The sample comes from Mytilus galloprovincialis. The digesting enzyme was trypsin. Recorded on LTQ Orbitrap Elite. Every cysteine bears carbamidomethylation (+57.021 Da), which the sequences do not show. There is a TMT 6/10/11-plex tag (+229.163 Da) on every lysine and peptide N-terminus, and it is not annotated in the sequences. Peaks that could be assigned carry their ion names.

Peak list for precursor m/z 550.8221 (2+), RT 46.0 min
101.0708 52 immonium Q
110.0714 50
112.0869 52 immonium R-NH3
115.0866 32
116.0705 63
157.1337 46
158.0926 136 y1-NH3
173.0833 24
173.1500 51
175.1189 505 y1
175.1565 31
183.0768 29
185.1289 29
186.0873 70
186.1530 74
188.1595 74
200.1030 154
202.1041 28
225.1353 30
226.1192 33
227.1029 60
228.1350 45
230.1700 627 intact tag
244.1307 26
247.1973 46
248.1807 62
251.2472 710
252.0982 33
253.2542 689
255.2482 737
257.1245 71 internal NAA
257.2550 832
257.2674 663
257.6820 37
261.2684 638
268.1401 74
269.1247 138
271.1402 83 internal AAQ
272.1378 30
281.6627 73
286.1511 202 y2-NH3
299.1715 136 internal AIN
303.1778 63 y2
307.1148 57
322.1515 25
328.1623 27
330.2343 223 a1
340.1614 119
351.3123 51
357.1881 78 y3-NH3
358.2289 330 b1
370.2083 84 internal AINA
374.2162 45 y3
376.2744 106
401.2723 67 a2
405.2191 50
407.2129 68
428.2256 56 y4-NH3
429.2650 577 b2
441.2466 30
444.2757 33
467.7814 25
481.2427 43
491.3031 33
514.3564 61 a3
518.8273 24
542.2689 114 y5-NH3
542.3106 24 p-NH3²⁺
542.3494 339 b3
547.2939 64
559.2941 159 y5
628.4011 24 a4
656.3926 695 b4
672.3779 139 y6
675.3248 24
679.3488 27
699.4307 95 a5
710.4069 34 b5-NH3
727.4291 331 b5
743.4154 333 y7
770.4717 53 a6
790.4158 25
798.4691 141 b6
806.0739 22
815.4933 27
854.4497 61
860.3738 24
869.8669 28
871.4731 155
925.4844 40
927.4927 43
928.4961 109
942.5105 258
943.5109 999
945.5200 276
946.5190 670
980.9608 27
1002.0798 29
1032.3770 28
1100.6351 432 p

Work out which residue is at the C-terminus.
Arginine, R.

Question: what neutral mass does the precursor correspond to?
The calculation (m/z − 1.00728) × 2 returns 1099.630 Da.

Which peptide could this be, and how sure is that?
1. QAINAAQR (confidence 0.99)

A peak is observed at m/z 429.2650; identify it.
m/z 429.2650 is b2: the first 2 residues (QA), charge 1+.

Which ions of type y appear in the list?
y1, y2, y3, y5, y6 and y7.

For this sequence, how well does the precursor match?
Referenced to the computed m/z of 550.8223, the error is -0.4 ppm.